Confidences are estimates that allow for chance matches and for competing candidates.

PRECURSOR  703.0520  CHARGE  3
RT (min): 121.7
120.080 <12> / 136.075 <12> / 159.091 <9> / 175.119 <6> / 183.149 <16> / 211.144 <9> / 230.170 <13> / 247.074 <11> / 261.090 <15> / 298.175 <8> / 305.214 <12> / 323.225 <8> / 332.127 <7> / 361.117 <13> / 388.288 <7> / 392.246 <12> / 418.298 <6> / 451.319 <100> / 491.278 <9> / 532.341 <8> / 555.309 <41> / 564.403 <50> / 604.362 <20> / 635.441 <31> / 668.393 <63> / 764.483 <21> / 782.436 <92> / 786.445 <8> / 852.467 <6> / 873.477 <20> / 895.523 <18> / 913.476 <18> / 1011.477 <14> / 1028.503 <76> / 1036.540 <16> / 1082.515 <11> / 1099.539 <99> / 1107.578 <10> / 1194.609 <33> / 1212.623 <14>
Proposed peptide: (+304.21)-SYLNMDAIMEAIK(+304.21)
Conf.: 0.99
Monoisotopic mass: 2106.1350 Da | Mass error: -0.4 ppm | Intensity explained: 80% | Bond coverage: 12 of 12 | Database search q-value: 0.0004 | Residues the ladder does not order: none
Peak annotations: imm. Y at 136.075, internal MD at 247.074, internal ME at 261.090, whole tag at 305.214, internal MEA at 332.127, internal NMD at 361.117, b1 at 392.246, y1 at 451.319, b2 at 555.309, y2 at 564.403, y3 at 635.441, b3 at 668.393, y4 at 764.483, b4 at 782.436, y5 at 895.523, b5 at 913.476, b6-NH3 at 1011.477, b6 at 1028.503, b7-NH3 at 1082.515, b7 at 1099.539, b8-H2O at 1194.609, b8 at 1212.623

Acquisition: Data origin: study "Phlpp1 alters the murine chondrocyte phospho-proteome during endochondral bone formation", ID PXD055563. The sample originates from Mus musculus. Conditions of this sample: material: chondrocytes; extract: total protein (unenriched); fraction: 01. The peptides come from proteins digested with trypsin. The experiment used Orbitrap Fusion Lumos as its mass spectrometer.